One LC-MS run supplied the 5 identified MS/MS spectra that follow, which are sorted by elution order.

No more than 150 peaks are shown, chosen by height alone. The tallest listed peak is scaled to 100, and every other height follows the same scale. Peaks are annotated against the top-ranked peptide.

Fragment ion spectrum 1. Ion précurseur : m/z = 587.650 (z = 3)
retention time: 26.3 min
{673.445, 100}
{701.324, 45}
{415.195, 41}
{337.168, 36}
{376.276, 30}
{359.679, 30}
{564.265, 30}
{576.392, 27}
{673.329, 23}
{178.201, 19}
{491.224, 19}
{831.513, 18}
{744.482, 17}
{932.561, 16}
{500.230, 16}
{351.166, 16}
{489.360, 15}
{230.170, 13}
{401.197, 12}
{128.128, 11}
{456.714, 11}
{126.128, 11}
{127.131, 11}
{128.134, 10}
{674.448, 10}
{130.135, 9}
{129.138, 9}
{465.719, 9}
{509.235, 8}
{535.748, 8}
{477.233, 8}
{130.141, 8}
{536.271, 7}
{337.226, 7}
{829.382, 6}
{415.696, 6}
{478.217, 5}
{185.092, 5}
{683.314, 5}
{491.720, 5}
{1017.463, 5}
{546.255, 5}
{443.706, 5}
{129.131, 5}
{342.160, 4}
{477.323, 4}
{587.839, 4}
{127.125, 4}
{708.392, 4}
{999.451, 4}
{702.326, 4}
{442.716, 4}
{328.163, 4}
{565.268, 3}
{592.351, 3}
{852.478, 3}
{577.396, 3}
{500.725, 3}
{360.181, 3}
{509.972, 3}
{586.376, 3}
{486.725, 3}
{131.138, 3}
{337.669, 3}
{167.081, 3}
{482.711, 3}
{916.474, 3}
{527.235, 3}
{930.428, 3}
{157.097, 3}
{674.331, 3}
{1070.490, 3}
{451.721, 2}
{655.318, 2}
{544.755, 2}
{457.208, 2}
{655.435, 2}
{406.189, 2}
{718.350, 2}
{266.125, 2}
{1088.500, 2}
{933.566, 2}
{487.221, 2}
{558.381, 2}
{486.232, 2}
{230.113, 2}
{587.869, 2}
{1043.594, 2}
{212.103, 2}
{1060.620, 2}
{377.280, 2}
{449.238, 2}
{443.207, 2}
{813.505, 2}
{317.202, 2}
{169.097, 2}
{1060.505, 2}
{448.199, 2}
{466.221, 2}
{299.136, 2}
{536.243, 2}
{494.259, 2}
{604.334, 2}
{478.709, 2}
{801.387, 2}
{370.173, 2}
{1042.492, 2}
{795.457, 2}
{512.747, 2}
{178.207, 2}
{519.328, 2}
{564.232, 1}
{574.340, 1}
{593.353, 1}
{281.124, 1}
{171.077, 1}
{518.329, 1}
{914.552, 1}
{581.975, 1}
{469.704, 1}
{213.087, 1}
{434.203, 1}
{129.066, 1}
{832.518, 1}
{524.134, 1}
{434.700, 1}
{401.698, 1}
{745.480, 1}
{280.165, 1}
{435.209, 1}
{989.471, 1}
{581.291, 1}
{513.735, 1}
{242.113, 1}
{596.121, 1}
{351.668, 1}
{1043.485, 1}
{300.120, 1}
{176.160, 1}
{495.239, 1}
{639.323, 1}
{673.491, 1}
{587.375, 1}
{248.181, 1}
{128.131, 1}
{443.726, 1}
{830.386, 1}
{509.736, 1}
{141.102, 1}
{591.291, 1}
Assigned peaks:
* 376.276 = y1
* 489.360 = y2
* 576.392 = y3
* 673.445 = y4
* 337.226 = y4 2+
* 744.482 = y5
* 831.513 = y6
* 932.561 = y7
* 1060.620 = y8
* 317.202 = b1
* 477.233 = b2
* 564.265 = b3
* 701.324 = b4
* 351.166 = b4 2+
* 829.382 = b5
* 415.195 = b5 2+
* 930.428 = b6
* 465.719 = b6 2+
* 1017.463 = b7
* 509.235 = b7 2+
* 1088.500 = b8
* 544.755 = b8 2+
* 558.381 = y3-H2O
* 655.435 = y4-H2O
* 813.505 = y6-H2O
* 914.552 = y7-H2O
* 1043.594 = y8-NH3
* 546.255 = b3-H2O
* 683.314 = b4-H2O
* 342.160 = b4-H2O 2+
* 406.189 = b5-H2O 2+
* 456.714 = b6-H2O 2+
* 457.208 = b6-NH3 2+
* 999.451 = b7-H2O
* 500.230 = b7-H2O 2+
* 500.725 = b7-NH3 2+
* 1070.490 = b8-H2O
* 535.748 = b8-H2O 2+
* 536.243 = b8-NH3 2+
* 449.238 = a2
* 536.271 = a3
* 673.329 = a4
* 801.387 = a5
* 989.471 = a7
* 1060.505 = a8
* 581.975 = precursor-NH3 3+
* 141.102 = int(AP-CO)
* 157.097 = int(PS-CO)
* 167.081 = int(PS-H2O)
* 169.097 = int(AP)
* 185.092 = int(PS)
* 212.103 = int(QT-H2O)
* 230.113 = int(QT)
* 266.125 = int(HQ)
* 230.170 = cleaved tag
* 126.128 = tag reporter
* 127.125 = tag reporter
* 127.131 = tag reporter
* 128.128 = tag reporter
* 128.131 = tag reporter
* 128.134 = tag reporter
* 129.131 = tag reporter
* 129.138 = tag reporter
* 130.135 = tag reporter
* 130.141 = tag reporter
* 131.138 = tag reporter
* 351.668 = b4 2+ iso1
* 377.280 = y1 iso1
* 415.696 = b5 2+ iso1
* 466.221 = b6 2+ iso1
* 509.736 = b7 2+ iso1
* 565.268 = b3 iso1
* 577.396 = y3 iso1
* 674.331 = a4 iso1
* 674.448 = y4 iso1
* 702.326 = b4 iso1
* 745.480 = y5 iso1
* 830.386 = b5 iso1
* 832.518 = y6 iso1
* 933.566 = y7 iso1
Likeliest peptide: (tmt)-SC(cam)SHQTSAPSLK(tmt)
Confidence: near certain, 99%
Mods: a TMT 6/10/11-plex tag on the N-terminus, carbamidomethylation on C2 and a TMT 6/10/11-plex tag on K12 | Elemental formula: C68[13C]8H127N19[15N]2O24S | Bond coverage: 11 of 11

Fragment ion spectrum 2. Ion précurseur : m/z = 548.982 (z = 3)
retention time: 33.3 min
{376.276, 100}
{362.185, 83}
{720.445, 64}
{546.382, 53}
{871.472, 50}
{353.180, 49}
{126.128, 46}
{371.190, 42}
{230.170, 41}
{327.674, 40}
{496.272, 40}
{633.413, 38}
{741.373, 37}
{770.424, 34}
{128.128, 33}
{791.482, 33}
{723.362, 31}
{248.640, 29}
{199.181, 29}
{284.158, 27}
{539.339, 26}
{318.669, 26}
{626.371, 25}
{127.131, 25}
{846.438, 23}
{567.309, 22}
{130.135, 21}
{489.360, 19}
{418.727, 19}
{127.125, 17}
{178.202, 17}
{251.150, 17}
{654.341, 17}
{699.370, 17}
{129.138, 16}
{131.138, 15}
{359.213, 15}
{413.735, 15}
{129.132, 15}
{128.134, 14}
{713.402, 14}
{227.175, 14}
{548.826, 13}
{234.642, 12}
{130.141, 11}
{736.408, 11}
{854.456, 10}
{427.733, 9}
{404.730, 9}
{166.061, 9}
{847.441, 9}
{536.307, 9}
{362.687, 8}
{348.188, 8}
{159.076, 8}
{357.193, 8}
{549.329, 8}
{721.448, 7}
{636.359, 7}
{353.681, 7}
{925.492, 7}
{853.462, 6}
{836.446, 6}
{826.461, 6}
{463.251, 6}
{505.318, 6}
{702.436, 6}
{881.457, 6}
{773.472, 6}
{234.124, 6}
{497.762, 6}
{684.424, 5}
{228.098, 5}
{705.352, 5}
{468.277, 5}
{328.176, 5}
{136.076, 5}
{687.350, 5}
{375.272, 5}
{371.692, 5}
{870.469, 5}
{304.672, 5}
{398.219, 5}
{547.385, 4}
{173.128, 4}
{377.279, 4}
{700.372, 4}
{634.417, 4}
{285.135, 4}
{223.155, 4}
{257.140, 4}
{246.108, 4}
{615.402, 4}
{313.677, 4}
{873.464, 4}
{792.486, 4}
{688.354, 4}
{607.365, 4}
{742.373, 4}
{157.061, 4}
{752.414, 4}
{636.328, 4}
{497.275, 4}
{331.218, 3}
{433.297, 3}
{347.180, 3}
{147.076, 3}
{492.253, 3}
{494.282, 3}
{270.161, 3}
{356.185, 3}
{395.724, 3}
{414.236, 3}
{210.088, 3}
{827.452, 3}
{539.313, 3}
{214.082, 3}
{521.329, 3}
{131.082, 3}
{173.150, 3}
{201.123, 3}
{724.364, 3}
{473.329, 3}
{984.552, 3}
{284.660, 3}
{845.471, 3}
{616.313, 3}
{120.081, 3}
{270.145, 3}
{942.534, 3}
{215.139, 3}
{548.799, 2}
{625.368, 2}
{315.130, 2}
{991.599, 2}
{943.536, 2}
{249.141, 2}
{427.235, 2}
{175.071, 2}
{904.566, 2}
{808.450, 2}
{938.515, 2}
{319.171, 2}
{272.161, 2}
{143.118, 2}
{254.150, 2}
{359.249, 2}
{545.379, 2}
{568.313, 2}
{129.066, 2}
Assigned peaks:
* 376.276 = y1
* 489.360 = y2
* 546.382 = y3
* 633.413 = y4
* 720.445 = y5
* 791.482 = y6
* 904.566 = y7
* 991.599 = y8
* 359.213 = b1
* 496.272 = b2
* 248.640 = b2 2+
* 567.309 = b3
* 284.158 = b3 2+
* 654.341 = b4
* 327.674 = b4 2+
* 741.373 = b5
* 371.190 = b5 2+
* 854.456 = b6
* 427.733 = b6 2+
* 925.492 = b7
* 463.251 = b7 2+
* 359.249 = y1-NH3
* 615.402 = y4-H2O
* 702.436 = y5-H2O
* 773.472 = y6-H2O
* 636.328 = b4-H2O
* 318.669 = b4-H2O 2+
* 723.362 = b5-H2O
* 362.185 = b5-H2O 2+
* 836.446 = b6-H2O
* 418.727 = b6-H2O 2+
* 497.762 = b8-H2O 2+
* 331.218 = a1
* 468.277 = a2
* 539.313 = a3
* 826.461 = a6
* 131.082 = int(AS-CO)
* 147.076 = int(SS-CO)
* 157.061 = int(SS-H2O)
* 159.076 = int(AS)
* 173.128 = int(SL-CO)
* 175.071 = int(SS)
* 201.123 = int(SL)
* 228.098 = int(ASS-H2O)
* 246.108 = int(ASS)
* 254.150 = int(SLA-H2O)
* 272.161 = int(SLA)
* 230.170 = cleaved tag
* 126.128 = tag reporter
* 127.125 = tag reporter
* 127.131 = tag reporter
* 128.128 = tag reporter
* 128.134 = tag reporter
* 129.132 = tag reporter
* 129.138 = tag reporter
* 130.135 = tag reporter
* 130.141 = tag reporter
* 131.138 = tag reporter
* 249.141 = b2 2+ iso1
* 284.660 = b3 2+ iso1
* 319.171 = b4-H2O 2+ iso1
* 328.176 = b4 2+ iso1
* 362.687 = b5-H2O 2+ iso1
* 371.692 = b5 2+ iso1
* 377.279 = y1 iso1
* 497.275 = b2 iso1
* 547.385 = y3 iso1
* 568.313 = b3 iso1
* 634.417 = y4 iso1
* 721.448 = y5 iso1
* 724.364 = b5-H2O iso1
* 742.373 = b5 iso1
* 792.486 = y6 iso1
Likeliest peptide: (tmt)-EHASSLASSGLK(tmt)
Confidence: near certain, 99%
Mods: a TMT 6/10/11-plex tag on the N-terminus and a TMT 6/10/11-plex tag on K12 | Elemental formula: C65[13C]8H123N17[15N]2O23 | Bond coverage: 11 of 11

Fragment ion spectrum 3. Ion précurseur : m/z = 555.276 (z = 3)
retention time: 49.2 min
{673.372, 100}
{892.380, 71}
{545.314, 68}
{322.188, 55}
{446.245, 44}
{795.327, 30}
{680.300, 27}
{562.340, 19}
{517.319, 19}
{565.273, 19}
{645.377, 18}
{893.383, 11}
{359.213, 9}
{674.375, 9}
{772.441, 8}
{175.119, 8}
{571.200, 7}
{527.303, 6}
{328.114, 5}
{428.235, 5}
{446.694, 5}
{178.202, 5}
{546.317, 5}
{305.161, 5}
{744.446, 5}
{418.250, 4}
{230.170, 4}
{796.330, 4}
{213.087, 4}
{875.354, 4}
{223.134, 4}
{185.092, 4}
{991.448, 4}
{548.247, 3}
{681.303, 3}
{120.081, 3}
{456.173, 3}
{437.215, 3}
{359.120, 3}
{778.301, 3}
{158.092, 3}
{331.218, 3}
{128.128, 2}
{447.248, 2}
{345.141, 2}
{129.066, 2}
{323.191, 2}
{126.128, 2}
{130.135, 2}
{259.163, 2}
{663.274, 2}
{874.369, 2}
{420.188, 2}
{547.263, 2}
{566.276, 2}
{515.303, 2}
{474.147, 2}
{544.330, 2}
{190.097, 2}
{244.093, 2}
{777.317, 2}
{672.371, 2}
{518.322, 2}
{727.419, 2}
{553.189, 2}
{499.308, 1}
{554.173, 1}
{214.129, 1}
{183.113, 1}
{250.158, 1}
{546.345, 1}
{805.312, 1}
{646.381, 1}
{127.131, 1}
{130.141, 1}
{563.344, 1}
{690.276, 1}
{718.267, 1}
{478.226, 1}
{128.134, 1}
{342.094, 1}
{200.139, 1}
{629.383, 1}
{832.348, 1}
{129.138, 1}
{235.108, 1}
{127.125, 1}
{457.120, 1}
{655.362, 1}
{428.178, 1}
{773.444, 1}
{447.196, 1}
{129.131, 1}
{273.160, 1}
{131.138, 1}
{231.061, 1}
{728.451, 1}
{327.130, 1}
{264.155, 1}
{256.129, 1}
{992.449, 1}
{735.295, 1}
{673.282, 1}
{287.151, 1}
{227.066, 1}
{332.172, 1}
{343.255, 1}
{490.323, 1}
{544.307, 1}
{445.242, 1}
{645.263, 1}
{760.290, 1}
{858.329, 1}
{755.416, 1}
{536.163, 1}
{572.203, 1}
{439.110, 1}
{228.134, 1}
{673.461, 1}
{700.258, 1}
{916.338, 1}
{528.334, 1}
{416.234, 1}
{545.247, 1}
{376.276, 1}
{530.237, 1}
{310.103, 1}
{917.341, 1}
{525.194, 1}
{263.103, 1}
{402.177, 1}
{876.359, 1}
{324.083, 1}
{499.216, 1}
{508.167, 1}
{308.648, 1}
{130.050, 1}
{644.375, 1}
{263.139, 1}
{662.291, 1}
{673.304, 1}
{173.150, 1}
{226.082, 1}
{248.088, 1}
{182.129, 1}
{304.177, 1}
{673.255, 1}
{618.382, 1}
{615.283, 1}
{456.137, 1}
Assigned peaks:
* 175.119 = y1
* 322.188 = y2
* 437.215 = y3
* 565.273 = y4
* 680.300 = y5
* 795.327 = y6
* 892.380 = y7
* 446.694 = y7 2+
* 991.448 = y8
* 359.213 = b1
* 446.245 = b2
* 545.314 = b3
* 673.372 = b4
* 772.441 = b5
* 158.092 = y1-NH3
* 304.177 = y2-H2O
* 305.161 = y2-NH3
* 420.188 = y3-NH3
* 547.263 = y4-H2O
* 548.247 = y4-NH3
* 662.291 = y5-H2O
* 663.274 = y5-NH3
* 777.317 = y6-H2O
* 778.301 = y6-NH3
* 874.369 = y7-H2O
* 875.354 = y7-NH3
* 428.235 = b2-H2O
* 527.303 = b3-H2O
* 655.362 = b4-H2O
* 755.416 = b5-NH3
* 331.218 = a1
* 418.250 = a2
* 517.319 = a3
* 645.377 = a4
* 744.446 = a5
* 185.092 = int(PD-CO)
* 200.139 = int(VQ-CO)
* 213.087 = int(PD)
* 228.134 = int(VQ)
* 231.061 = int(DD)
* 235.108 = int(DF-CO)
* 244.093 = int(DQ)
* 263.103 = int(DF)
* 328.114 = int(PDD)
* 359.120 = int(DDQ)
* 456.173 = int(PDDQ)
* 474.147 = int(DDQD)
* 571.200 = int(PDDQD)
* 718.267 = int(PDDQDF)
* 120.081 = F immonium
* 230.170 = cleaved tag
* 126.128 = tag reporter
* 127.125 = tag reporter
* 127.131 = tag reporter
* 128.128 = tag reporter
* 128.134 = tag reporter
* 129.131 = tag reporter
* 129.138 = tag reporter
* 130.135 = tag reporter
* 130.141 = tag reporter
* 131.138 = tag reporter
* 323.191 = y2 iso1
* 447.196 = y7 2+ iso1
* 447.248 = b2 iso1
* 518.322 = a3 iso1
* 546.317 = b3 iso1
* 566.276 = y4 iso1
* 572.203 = int(PDDQD) iso1
* 646.381 = a4 iso1
* 674.375 = b4 iso1
* 681.303 = y5 iso1
* 773.444 = b5 iso1
* 796.330 = y6 iso1
* 876.359 = y7-NH3 iso1
* 893.383 = y7 iso1
* 992.449 = y8 iso1
Likeliest peptide: (tmt)-ESVQVPDDQDFR
Confidence: near certain, 99%
Mods: a TMT 6/10/11-plex tag on the N-terminus | Elemental formula: C68[13C]4H111N18[15N]O26 | Bond coverage: 11 of 11

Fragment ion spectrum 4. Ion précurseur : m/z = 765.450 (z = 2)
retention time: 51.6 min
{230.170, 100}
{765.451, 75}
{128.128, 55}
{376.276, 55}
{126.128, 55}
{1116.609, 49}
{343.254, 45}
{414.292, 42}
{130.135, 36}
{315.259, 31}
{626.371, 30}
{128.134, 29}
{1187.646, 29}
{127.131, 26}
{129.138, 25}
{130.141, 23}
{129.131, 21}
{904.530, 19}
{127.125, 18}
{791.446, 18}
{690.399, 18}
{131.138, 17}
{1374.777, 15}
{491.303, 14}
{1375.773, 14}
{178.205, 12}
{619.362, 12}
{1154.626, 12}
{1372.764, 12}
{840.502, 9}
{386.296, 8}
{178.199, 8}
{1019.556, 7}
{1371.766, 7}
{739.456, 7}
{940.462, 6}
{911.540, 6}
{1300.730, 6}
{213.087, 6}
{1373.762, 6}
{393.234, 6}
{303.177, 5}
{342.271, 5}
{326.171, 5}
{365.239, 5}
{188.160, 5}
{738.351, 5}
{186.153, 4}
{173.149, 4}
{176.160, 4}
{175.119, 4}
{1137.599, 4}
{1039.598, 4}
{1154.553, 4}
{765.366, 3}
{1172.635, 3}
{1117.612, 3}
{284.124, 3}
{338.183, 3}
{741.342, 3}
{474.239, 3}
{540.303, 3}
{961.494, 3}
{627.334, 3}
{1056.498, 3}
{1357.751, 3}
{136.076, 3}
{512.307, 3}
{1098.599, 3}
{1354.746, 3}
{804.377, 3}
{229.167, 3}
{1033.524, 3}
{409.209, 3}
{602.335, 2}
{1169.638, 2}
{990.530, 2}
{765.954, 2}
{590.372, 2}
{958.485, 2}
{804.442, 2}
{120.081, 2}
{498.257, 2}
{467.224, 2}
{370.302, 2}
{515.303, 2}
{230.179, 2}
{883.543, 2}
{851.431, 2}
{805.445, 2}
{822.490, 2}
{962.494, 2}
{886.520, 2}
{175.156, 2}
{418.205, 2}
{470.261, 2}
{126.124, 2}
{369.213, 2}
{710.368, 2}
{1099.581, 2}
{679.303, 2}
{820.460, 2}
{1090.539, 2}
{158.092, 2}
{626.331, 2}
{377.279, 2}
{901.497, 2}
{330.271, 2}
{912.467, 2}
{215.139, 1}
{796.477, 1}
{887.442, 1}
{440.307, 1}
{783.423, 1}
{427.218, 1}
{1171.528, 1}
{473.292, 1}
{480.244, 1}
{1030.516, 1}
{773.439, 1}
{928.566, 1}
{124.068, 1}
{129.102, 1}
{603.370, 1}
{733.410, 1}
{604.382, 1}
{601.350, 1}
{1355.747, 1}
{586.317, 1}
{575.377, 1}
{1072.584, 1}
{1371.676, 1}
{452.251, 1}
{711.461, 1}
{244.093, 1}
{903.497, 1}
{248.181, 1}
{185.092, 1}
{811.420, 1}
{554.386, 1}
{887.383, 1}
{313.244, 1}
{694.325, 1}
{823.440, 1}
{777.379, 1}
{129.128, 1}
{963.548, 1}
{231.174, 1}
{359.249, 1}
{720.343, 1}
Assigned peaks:
* 376.276 = y1
* 491.303 = y2
* 619.362 = y3
* 690.399 = y4
* 791.446 = y5
* 904.530 = y6
* 1019.556 = y7
* 1116.609 = y8
* 1187.646 = y9
* 343.254 = b1
* 414.292 = b2
* 626.371 = b4
* 739.456 = b5
* 840.502 = b6
* 911.540 = b7
* 1039.598 = b8
* 1154.626 = b9
* 359.249 = y1-NH3
* 473.292 = y2-H2O
* 601.350 = y3-H2O
* 602.335 = y3-NH3
* 773.439 = y5-H2O
* 886.520 = y6-H2O
* 1098.599 = y8-H2O
* 1099.581 = y8-NH3
* 1169.638 = y9-H2O
* 822.490 = b6-H2O
* 1137.599 = b9-NH3
* 315.259 = a1
* 386.296 = a2
* 711.461 = a5
* 883.543 = a7
* 765.451 = precursor 2+
* 185.092 = int(PD-CO)
* 213.087 = int(PD)
* 215.139 = int(LT)
* 244.093 = int(QD)
* 284.124 = int(APD)
* 326.171 = int(PDL)
* 427.218 = int(PDLT)
* 498.257 = int(PDLTA)
* 230.170 = cleaved tag
* 126.124 = tag reporter
* 126.128 = tag reporter
* 127.125 = tag reporter
* 127.131 = tag reporter
* 128.128 = tag reporter
* 128.134 = tag reporter
* 129.128 = tag reporter
* 129.131 = tag reporter
* 129.138 = tag reporter
* 130.135 = tag reporter
* 130.141 = tag reporter
* 131.138 = tag reporter
* 231.174 = cleaved tag iso1
* 377.279 = y1 iso1
* 765.954 = precursor 2+ iso1
* 1117.612 = y8 iso1
Likeliest peptide: (tmt)-IAPDLTAQDK(tmt)
Confidence: near certain, 99%
Mods: a TMT 6/10/11-plex tag on the N-terminus and a TMT 6/10/11-plex tag on K10 | Elemental formula: C62[13C]8H118N14[15N]2O21 | Bond coverage: 9 of 9
Likely interfering peptide: (tmt)-EDYTIPDEYR, 2+, precursor 765.37. Ions: y1 175.119, y2 338.183, y3 467.224, b2 474.239, y5 679.303, b4 738.351, b5 851.431, y8 1056.498, y9 1171.528

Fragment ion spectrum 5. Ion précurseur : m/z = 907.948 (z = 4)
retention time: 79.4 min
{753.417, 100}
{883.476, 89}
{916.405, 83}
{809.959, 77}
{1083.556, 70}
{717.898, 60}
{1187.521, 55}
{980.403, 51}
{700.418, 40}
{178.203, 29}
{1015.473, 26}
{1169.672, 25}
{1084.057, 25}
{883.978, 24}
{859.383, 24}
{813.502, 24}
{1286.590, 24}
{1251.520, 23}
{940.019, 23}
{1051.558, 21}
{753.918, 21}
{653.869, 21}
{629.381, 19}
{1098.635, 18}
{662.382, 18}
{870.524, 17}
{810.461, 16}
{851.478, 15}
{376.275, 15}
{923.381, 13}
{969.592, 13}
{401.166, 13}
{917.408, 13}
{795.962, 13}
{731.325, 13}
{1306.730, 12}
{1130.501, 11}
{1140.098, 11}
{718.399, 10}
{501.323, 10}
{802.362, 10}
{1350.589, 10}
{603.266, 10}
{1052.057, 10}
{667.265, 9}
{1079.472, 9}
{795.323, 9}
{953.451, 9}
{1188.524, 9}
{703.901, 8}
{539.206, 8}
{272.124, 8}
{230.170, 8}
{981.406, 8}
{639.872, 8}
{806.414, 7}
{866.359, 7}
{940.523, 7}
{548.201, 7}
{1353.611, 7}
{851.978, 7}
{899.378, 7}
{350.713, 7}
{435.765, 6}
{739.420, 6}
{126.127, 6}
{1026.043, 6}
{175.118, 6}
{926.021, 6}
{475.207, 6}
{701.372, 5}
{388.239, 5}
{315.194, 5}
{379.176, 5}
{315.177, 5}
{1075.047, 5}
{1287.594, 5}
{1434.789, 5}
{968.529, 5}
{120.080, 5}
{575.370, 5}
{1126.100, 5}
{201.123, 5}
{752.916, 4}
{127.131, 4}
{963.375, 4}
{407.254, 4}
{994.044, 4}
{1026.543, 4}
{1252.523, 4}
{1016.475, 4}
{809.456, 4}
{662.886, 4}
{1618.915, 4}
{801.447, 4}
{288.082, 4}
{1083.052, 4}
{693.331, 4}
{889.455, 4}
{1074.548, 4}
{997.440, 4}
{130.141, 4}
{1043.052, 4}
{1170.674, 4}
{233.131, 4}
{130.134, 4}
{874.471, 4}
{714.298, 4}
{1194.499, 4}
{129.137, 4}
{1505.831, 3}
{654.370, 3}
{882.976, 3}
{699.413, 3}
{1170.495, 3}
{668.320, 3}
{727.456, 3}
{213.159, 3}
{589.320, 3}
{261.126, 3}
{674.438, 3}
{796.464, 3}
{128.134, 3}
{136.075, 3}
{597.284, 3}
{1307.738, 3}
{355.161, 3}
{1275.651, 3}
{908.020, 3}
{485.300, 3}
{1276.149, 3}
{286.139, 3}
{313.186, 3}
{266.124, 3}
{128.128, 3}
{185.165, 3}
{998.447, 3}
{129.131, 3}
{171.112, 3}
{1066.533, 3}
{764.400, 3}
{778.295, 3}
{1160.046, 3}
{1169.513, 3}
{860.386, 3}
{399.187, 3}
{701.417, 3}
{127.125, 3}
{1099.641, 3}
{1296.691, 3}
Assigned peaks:
* 175.118 = y1
* 379.176 = y3
* 539.206 = y4
* 667.265 = y5
* 795.323 = y6
* 866.359 = y7
* 923.381 = y8
* 980.403 = y9
* 1079.472 = y10
* 1194.499 = y11
* 1251.520 = y12
* 1350.589 = y13
* 388.239 = b2
* 501.323 = b3
* 629.381 = b4
* 700.418 = b5
* 813.502 = b6
* 870.524 = b7
* 969.592 = b8
* 1098.635 = b9
* 1169.672 = b10
* 1306.730 = b11
* 653.869 = b11 2+
* 1434.789 = b12
* 717.898 = b12 2+
* 1505.831 = b13
* 753.417 = b13 2+
* 1618.915 = b14
* 809.959 = b14 2+
* 883.476 = b15 2+
* 940.019 = b16 2+
* 968.529 = b17 2+
* 1026.043 = b18 2+
* 1083.556 = b19 2+
* 1140.098 = b20 2+
* 1275.651 = b23 2+
* 315.177 = y3-CH4SO
* 475.207 = y4-CH4SO
* 603.266 = y5-CH4SO
* 731.325 = y6-CH4SO
* 778.295 = y6-NH3
* 802.362 = y7-CH4SO
* 859.383 = y8-CH4SO
* 916.405 = y9-CH4SO
* 963.375 = y9-NH3
* 1015.473 = y10-CH4SO
* 1130.501 = y11-CH4SO
* 1187.521 = y12-CH4SO
* 1286.590 = y13-CH4SO
* 801.447 = b14-NH3 2+
* 874.471 = b15-H2O 2+
* 1074.548 = b19-H2O 2+
* 171.112 = int(IG)
* 185.165 = int(IV-CO)
* 213.159 = int(IV)
* 233.131 = int(IM(ox)-CO)
* 261.126 = int(IM(ox))
* 266.124 = int(HQ)
* 272.124 = int(VGD)
* 286.139 = int(GVE)
* 288.082 = int(GDD)
* 313.186 = int(ALQ)
* 401.166 = int(IGDD)
* 230.170 = cleaved tag
* 126.127 = tag reporter
* 127.125 = tag reporter
* 127.131 = tag reporter
* 128.128 = tag reporter
* 128.134 = tag reporter
* 129.131 = tag reporter
* 129.137 = tag reporter
* 130.134 = tag reporter
* 130.141 = tag reporter
* 654.370 = b11 2+ iso1
* 701.417 = b5 iso1
* 718.399 = b12 2+ iso1
* 753.918 = b13 2+ iso1
* 810.461 = b14 2+ iso1
* 860.386 = y8-CH4SO iso1
* 883.978 = b15 2+ iso1
* 917.408 = y9-CH4SO iso1
* 940.523 = b16 2+ iso1
* 981.406 = y9 iso1
* 1016.475 = y10-CH4SO iso1
* 1026.543 = b18 2+ iso1
* 1075.047 = b19-H2O 2+ iso1
* 1084.057 = b19 2+ iso1
* 1099.641 = b9 iso1
* 1170.674 = b10 iso1
* 1188.524 = y12-CH4SO iso1
* 1252.523 = y12 iso1
* 1276.149 = b23 2+ iso1
* 1287.594 = y13-CH4SO iso1
* 1307.738 = b11 iso1
Likeliest peptide: (tmt)-SALQAIGVEAHQAIM(ox)IGDDIVGDVGGAQQC(cam)GM(ox)R
Confidence: near certain, 99%
Mods: a TMT 6/10/11-plex tag on the N-terminus, oxidation on M15, carbamidomethylation on C30 and oxidation on M32 | Elemental formula: C147[13C]4H251N44[15N]O52S3 | Bond coverage: 30 of 32

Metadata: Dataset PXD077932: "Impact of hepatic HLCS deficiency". Biological source: Mus musculus. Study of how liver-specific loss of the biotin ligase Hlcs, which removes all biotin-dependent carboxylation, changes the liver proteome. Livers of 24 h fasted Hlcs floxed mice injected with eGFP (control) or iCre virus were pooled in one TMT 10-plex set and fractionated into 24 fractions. Protease used: trypsin. The spectra come from Orbitrap Fusion Lumos, and fragmentation was by HCD.